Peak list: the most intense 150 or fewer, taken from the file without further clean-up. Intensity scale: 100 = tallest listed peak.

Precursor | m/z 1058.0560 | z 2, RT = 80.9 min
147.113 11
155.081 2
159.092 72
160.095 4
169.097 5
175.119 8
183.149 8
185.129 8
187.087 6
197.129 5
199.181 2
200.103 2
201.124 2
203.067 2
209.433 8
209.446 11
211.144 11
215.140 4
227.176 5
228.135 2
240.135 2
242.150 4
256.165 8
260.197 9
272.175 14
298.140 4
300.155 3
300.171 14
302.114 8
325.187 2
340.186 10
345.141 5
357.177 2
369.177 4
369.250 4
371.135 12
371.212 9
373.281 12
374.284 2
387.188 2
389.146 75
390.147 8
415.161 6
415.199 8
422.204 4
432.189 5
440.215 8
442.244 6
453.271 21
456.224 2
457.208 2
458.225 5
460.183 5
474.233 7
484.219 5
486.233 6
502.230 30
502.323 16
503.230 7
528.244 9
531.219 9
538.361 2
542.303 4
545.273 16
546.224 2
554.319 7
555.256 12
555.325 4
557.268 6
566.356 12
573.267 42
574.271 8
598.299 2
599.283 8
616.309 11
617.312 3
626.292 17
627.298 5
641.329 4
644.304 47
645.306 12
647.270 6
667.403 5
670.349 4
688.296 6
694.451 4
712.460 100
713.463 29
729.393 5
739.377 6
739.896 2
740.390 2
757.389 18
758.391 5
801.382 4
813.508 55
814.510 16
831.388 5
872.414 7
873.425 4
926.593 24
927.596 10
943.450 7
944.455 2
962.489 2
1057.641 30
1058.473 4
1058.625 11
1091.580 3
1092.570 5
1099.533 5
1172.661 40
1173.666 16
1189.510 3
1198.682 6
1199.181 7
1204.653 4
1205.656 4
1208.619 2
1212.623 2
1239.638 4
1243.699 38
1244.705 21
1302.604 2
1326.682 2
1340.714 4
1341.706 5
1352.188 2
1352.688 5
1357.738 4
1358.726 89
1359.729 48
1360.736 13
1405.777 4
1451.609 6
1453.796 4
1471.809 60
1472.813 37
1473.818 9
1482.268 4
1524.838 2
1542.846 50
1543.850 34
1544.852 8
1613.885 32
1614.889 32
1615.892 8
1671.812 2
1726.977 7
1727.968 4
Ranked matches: {"SDWLAALDAN[Deamidated]MLTPIELIK": "95%"}
Modifications: deamidation on N10; Monoisotopic mass: 2114.0969 Da; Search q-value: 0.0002; From protein: Dehydrogenase with different specificities (Related to short-chain alcohol dehydrogenases) (H16_A0931, Q0KD44); Residues: 106-124; Organism: Cupriavidus necator; Observed mass: 2114.097 Da; Order not fixed by the main ion series: S1-D2, N10-M11, P14-I15
Annotation:
147.113  y1
260.197  y2
373.281  y3
502.323  y4
712.460  y6
813.508  y7
926.593  y8
1172.661  y10
1243.699  y11
1358.726  y12
1471.809  y13
1542.846  y14
1613.885  y15
1726.977  y16
203.067  b2
389.146  b3
502.230  b4
573.267  b5
644.304  b6
757.389  b7
872.414  b8
943.450  b9
1189.510  b11
1302.604  b12
694.451  y6-H2O
1340.714  y12-H2O
1341.706  y12-NH3
1453.796  y13-H2O
1524.838  y14-H2O
371.135  b3-H2O
484.219  b4-H2O
555.256  b5-H2O
626.292  b6-H2O
739.377  b7-H2O
474.233  a4
545.273  a5
616.309  a6
729.393  a7
183.149  PI-CO internal
185.129  LA internal
197.129  LT-H2O internal
199.181  LI-CO internal
211.144  PI internal
215.140  LT internal
227.176  LI internal
256.165  LAA internal
272.175  WL-CO internal
300.155  ALD internal
300.171  WL internal
302.114  DW internal
340.186  PIE internal
369.250  LAAL internal
415.199  DWL internal
442.244  WLAA internal
453.271  PIEL internal
486.233  DWLA internal
566.356  PIELI internal
159.092  immonium W
160.095  immonium W iso1
374.284  y3 iso1
390.147  b3 iso1
503.230  b4 iso1
574.271  b5 iso1
617.312  a6 iso1
627.298  b6-H2O iso1
645.306  b6 iso1
713.463  y6 iso1
758.391  b7 iso1
814.510  y7 iso1
873.425  b8 iso1
927.596  y8 iso1
944.455  b9 iso1
1173.666  y10 iso1
1244.705  y11 iso1
1359.729  y12 iso1
1360.736  y12 iso2
1472.813  y13 iso1
1473.818  y13 iso2
1543.850  y14 iso1
1544.852  y14 iso2
1614.889  y15 iso1
1615.892  y15 iso2
1727.968  y16 iso1

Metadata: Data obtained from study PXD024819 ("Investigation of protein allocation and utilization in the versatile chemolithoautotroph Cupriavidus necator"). Taxon: Cupriavidus necator H16. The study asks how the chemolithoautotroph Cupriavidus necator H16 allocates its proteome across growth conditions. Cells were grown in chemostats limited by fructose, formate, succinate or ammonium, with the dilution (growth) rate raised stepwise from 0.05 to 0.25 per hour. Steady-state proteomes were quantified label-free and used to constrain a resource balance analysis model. Recorded for this sample: strain: H16 (DSM 428); genome: GCA_000009285.2; material: whole cells; setting: chemostat steady state; medium: minimal medium, ammonium limitation (fructose carbon source); dilution rate: 0.20 per hour. enzyme=trypsin. The spectra come from Q Exactive HF, and fragmentation was by HCD.